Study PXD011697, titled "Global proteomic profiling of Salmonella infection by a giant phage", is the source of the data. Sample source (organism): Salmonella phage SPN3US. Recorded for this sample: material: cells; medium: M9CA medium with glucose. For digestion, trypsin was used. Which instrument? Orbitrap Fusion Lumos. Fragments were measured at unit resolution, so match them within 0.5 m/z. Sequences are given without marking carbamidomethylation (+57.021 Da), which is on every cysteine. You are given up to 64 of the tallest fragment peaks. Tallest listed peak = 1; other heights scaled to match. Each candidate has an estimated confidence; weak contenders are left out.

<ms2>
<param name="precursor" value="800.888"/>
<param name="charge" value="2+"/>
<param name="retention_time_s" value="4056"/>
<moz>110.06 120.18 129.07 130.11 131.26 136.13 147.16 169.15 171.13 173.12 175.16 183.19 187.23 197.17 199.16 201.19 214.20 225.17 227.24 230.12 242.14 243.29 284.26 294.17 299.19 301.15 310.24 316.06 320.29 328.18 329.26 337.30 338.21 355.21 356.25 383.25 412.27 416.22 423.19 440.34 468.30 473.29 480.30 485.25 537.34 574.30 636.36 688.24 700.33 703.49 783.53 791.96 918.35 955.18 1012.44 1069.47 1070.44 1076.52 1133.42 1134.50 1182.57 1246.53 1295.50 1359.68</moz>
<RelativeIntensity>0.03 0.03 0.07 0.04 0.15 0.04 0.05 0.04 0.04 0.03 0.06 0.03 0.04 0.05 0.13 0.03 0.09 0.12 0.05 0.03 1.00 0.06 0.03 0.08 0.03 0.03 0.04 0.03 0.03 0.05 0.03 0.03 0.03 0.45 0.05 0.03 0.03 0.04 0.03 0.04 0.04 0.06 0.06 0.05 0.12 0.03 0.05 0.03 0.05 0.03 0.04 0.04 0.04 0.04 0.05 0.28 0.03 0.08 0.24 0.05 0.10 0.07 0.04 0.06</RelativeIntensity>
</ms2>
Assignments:
129.07	y1-H2O
136.13	imm Y
147.16	y1
214.20	a2
225.17	b2-NH3
242.14	b2
294.17	y2
337.30	b3-H2O
338.21	b3-NH3
355.21	b3
356.25	b3 isotope
423.19	y3
440.34	a4
468.30	b4
480.30	y4
537.34	y5
700.33	y6
791.96	precursor-H2O^2+
918.35	y7
1076.52	y9
1133.42	y10
1134.50	y10 isotope
1246.53	y11
1359.68	y12
Ranked matches:
1) IQLIGGTW(diox)YGGEM(ox)K | 0.90
Mods: dioxidation on W8 and oxidation on M13
Formula: C71H109N17O23S
Explained intensity: 59%
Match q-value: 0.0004
Neutral mass: 1599.761 Da